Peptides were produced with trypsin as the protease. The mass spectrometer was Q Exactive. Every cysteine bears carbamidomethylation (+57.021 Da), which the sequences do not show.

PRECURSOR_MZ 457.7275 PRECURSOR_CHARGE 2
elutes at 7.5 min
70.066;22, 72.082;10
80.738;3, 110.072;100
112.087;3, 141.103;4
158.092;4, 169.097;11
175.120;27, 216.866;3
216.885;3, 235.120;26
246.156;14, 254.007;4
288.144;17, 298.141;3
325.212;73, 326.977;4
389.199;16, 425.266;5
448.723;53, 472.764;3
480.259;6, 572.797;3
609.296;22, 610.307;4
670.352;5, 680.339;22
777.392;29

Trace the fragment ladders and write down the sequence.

From precursor m/z 457.7275 and charge 2+, the neutral mass comes to 913.440 Da.

y series, read from the C-terminus, beginning at water plus a proton (19.018):
y1 175.120: +156.102 = R
y2 246.156: +71.036 = A
y4 480.259: +234.103 = a gap that may be A + Y, or F + S, or H + P (this step gives no order)
y5 609.296: +129.037 = E
y6 680.339: +71.043 = A
y7 777.392: +97.053 = P
The whole peptide (MH+) lies 137.06 above the last y ion, matching H

From these steps alone: HPAE(234.103 Da)AR.

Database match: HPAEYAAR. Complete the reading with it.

The gap of 234.103 is YA, calculated 234.100.
Its calculated mass is 913.441 Da, and the precursor gives 913.440.

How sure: confident
Fragment ions: 175.120 -> y1, 246.156 -> y2, 480.259 -> y4, 609.296 -> y5, 680.339 -> y6, 777.392 -> y7, 389.199 -> y7++, 235.120 -> b2, 158.092 -> y1-NH3, 288.144 -> b3-H2O, 448.723 -> parent-H2O++, 141.103 -> int PA-CO, 169.097 -> int PA, 298.141 -> int PAE, 70.066 -> immonium P, 110.072 -> immonium H, 112.087 -> immonium R-NH3